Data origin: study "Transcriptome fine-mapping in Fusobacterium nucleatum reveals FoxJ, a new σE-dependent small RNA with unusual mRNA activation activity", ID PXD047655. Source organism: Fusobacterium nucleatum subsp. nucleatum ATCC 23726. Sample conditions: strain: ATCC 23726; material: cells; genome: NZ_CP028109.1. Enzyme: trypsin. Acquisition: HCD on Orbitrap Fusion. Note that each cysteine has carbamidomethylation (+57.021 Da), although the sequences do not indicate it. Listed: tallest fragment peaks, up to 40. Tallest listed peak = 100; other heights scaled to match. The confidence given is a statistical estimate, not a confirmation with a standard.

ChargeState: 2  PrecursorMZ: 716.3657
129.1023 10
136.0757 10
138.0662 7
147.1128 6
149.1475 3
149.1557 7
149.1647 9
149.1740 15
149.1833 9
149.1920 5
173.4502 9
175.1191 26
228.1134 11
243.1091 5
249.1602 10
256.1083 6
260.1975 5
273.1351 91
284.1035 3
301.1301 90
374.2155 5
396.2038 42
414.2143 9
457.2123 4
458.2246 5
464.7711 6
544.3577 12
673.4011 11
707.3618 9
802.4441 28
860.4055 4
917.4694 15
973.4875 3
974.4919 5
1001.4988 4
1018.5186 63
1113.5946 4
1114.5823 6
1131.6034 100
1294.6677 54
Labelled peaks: {"136.0757": "imm Y", "175.1191": "y1", "273.1351": "a2", "301.1301": "b2", "396.2038": "b3-H2O", "414.2143": "b3", "544.3577": "y4", "673.4011": "y5", "707.3618": "prec-H2O^2", "802.4441": "y6", "917.4694": "y7", "1001.4988": "y8-NH3", "1018.5186": "y8", "1113.5946": "y9-H2O", "1114.5823": "y9-NH3", "1131.6034": "y9", "1294.6677": "y10"}
Suggested sequence: HYITDEEQLKR, 0.99
Elemental formula: C62H98N18O21
Calculated monoisotopic mass: 1430.7154 Da
Intensity explained: 79%
Bonds covered: 8 of 10
Protein match: Galactokinase (galK, Q8RHD0)
Species: Fusobacterium nucleatum
Order not shown by the fragments: Q8-K10